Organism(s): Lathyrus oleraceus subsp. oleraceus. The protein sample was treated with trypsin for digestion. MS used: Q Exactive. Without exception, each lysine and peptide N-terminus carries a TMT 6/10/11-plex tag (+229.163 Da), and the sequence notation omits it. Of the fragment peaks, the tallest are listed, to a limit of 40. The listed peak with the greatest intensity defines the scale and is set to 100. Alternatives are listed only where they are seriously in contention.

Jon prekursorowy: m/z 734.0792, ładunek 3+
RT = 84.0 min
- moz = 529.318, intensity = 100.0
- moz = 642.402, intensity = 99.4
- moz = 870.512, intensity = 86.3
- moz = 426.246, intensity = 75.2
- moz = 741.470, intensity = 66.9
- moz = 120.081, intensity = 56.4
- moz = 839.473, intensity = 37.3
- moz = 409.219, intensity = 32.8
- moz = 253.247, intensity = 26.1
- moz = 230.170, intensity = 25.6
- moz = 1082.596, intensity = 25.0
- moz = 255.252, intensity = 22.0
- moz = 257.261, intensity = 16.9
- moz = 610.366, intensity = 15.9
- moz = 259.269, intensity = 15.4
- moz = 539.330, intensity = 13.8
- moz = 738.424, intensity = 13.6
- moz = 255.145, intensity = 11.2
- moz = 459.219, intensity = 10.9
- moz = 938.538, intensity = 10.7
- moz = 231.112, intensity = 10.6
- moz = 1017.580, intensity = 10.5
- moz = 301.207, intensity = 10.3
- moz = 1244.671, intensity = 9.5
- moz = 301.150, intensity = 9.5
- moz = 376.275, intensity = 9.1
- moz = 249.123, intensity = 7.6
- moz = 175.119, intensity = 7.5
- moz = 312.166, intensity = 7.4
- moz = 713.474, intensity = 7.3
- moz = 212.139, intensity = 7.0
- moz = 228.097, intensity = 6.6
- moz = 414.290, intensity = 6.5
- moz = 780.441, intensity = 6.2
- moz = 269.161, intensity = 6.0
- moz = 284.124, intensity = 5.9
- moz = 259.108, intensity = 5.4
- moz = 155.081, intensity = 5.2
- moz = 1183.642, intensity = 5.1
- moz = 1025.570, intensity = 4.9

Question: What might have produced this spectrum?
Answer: ALDLVEFTGSVTQAIPGPR
Reliability: 99%
Runners-up: none close

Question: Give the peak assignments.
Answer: 175.119: y1, 426.246: y4, 539.330: y5, 610.366: y6, 738.424: y7, 839.473: y8, 938.538: y9, 1025.570: y10, 1082.596: y11, 1183.642: y12, 301.207: b1, 414.290: b2, 529.318: b3, 642.402: b4, 741.470: b5, 870.512: b6, 1017.580: b7, 255.145: y2-17, 312.166: y3-17, 409.219: y4-17, 1244.671: b10-18, 713.474: a5, 155.081: PG internal, 231.112: FT-18 internal, 249.123: FT internal, 301.150: TQA internal, 120.081: immonium F, 230.170: cleaved tag

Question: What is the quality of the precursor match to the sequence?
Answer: Against the calculated m/z of 734.0774, the error is +2.5 ppm.

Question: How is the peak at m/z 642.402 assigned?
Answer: The peak at m/z 642.402 is assigned to b4, which represents the first 4 residues (ALDL), charge 1+.

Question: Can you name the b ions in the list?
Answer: b1, b2, b3, b4, b5, b6 and b7.